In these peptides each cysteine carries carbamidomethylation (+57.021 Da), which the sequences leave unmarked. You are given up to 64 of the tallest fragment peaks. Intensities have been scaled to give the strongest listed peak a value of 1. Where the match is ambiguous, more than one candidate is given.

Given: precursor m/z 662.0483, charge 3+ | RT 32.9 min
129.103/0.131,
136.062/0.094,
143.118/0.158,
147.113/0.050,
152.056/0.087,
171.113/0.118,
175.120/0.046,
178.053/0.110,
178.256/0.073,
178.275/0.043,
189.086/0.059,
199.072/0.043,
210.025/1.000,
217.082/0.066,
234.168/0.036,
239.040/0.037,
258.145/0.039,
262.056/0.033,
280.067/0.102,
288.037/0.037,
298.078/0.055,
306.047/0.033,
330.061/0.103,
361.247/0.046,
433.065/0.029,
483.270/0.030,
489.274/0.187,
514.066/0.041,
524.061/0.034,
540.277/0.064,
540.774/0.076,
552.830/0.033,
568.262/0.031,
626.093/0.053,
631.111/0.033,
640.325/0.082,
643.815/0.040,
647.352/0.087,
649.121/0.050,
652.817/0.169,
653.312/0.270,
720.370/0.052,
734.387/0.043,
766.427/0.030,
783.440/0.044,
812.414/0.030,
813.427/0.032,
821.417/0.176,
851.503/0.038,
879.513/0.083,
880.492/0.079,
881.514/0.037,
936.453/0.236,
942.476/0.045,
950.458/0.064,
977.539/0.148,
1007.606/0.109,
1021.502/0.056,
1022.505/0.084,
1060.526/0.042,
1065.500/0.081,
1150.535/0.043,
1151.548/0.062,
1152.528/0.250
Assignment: RTPQPVSIKPPPPEVVSR
Est. probability: 90%
PTMs: none | Calculated monoisotopic mass: 1983.1265 Da | Error: -1.7 ppm | Bond coverage: 7 of 17 | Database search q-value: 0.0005 | From protein: Protein CASC3 (Casc3, Q8K3W3)
Matched peaks:
y1 175.120
b4 483.270
y9^2 489.274
b10^2 552.830
b7 766.427
y7 783.440
b8 879.513
y8 880.492
y9 977.539
b9 1007.606

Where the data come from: Sample species: Mus musculus. Conditions of this sample: material: testis; time: adult; extract: 80S ribosome (monosome) proteins. Protease: trypsin. Fragmentation by HCD; spectra measured on Orbitrap Fusion Lumos.